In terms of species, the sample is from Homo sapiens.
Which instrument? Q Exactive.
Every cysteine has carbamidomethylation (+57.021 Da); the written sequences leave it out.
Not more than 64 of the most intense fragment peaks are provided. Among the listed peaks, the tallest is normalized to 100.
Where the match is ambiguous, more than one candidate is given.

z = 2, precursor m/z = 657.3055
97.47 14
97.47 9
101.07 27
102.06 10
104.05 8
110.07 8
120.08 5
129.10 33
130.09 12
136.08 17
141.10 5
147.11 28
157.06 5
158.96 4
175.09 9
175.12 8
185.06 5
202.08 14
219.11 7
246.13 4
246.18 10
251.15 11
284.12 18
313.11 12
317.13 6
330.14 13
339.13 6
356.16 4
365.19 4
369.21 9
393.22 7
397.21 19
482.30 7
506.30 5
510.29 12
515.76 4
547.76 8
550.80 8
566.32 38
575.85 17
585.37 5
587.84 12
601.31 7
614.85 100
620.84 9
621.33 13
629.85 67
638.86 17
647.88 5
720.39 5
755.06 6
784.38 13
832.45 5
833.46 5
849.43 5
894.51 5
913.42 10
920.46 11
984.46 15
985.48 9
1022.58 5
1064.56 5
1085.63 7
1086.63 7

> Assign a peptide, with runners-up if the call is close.
1. SNQAEYDLM(ox)VK (confidence 99%)

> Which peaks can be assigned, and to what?
| m/z | ion |
|---|---|
| 101.07 | imm. Q |
| 102.06 | imm. E |
| 104.05 | imm. M |
| 129.10 | y(1)-H2O |
| 130.09 | y(1)-NH3 |
| 136.08 | imm. Y |
| 147.11 | y(1) |
| 185.06 | b(2)-NH3 |
| 202.08 | b(2) |
| 246.18 | y(2) |
| 313.11 | b(3)-NH3 |
| 330.14 | b(3) |
| 393.22 | y(3) |
| 506.30 | y(4) |
| 547.76 | y(9)-H2O(2+) |
| 621.33 | y(5) |
| 720.39 | y(6)-CH4SO |
| 784.38 | y(6) |
| 849.43 | y(7)-CH4SO |
| 913.42 | y(7) |
| 920.46 | y(8)-CH4SO |
| 984.46 | y(8) |
| 985.48 | y(8) 13C |

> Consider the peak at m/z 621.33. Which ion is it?
You are looking at y(5) at m/z 621.33, which corresponds to the last 5 residues (DLMVK), charge 1+.

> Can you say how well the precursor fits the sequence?
Theoretical m/z 657.3057; mass error -0.4 ppm.